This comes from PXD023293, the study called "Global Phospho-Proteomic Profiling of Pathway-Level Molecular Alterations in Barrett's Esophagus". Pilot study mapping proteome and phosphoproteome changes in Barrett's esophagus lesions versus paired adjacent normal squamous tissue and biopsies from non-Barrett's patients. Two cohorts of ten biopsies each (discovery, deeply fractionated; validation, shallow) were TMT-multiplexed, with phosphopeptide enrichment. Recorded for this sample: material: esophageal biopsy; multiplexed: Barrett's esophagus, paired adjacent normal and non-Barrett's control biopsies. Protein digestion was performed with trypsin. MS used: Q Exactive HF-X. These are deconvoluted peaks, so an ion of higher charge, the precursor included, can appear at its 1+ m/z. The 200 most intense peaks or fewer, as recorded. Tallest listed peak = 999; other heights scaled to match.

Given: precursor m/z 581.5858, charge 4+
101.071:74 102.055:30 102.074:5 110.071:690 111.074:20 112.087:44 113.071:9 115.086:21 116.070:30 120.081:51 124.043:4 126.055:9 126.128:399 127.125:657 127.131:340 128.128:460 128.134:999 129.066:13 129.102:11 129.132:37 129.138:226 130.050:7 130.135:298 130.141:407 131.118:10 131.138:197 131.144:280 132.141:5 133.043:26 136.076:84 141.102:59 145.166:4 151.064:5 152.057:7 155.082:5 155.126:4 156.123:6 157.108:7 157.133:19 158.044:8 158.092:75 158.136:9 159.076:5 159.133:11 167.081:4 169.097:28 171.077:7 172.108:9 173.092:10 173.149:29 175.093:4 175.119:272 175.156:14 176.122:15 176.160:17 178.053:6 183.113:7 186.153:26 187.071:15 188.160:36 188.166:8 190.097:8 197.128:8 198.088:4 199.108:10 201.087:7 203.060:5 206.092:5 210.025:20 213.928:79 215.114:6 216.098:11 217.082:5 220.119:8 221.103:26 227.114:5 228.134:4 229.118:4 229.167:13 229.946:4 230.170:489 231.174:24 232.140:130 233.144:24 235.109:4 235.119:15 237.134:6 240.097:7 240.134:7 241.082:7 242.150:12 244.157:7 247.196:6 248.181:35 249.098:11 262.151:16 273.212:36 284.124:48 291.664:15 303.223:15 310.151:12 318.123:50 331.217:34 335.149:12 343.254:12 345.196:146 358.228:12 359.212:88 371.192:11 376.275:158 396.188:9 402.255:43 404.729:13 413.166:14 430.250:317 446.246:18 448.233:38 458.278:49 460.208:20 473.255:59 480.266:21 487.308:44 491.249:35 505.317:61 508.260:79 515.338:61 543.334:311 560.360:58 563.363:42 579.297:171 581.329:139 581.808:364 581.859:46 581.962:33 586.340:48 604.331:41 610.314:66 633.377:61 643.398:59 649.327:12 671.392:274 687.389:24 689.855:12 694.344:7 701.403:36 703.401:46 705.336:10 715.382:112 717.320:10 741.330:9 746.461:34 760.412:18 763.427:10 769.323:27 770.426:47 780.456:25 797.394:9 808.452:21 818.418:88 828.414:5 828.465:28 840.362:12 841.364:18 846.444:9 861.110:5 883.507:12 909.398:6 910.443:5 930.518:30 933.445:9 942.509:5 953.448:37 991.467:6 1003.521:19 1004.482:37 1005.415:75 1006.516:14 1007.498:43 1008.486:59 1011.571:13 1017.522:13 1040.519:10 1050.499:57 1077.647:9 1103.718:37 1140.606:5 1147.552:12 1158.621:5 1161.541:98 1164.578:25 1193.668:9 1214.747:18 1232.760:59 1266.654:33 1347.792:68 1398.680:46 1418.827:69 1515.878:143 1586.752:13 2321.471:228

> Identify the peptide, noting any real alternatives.
[TMT6plex]-EAIQHPADEK[TMT6plex]LQEK[TMT6plex]
Posterior probability: 0.99

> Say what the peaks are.
128.134: reporter | 110.071: immonium H | 127.125: reporter | 230.170: intact tag | 128.128: reporter | 130.141: reporter | 126.128: reporter | 127.131: reporter | 430.250: b2 | 543.334: b3 | 130.135: reporter | 131.144: reporter | 671.392: b4 | 129.138: reporter | 131.138: reporter | 376.275: y1 | 1515.878: y9 | 359.212: b1 | 101.071: immonium Q | 1418.827: y8 | 1347.792: y7 | 515.338: a3 | 633.377: y3 | 505.317: y2 | 1232.760: y6 | 643.398: a4 | 284.124: internal-PAD | 770.426: internal-PADEK[TMT6plex] | 487.308: y2-H2O | 402.255: a2 | 1103.718: y5 | 129.132: reporter | 701.403: y8-NH3(2+) | 746.461: y4 | 331.217: a1 | 102.055: immonium E | 780.456: a5 | 231.174: intact tag+i | 808.452: b5 | 480.266: b7-NH3(2+) | 111.074: immonium H+i | 1214.747: y6-H2O | 413.166: internal-PADE | 404.729: b5(2+) | 883.507: internal-PADEK[TMT6plex]L | 371.192: internal-LQE | 244.157: y2-H2O(2+) | 132.141: reporter+i | 102.074: immonium Q+i

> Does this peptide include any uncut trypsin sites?
The chain stayed uncut after K10, which makes 1.

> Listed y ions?
y1, y2, y3, y4, y5, y6, y7, y8 and y9.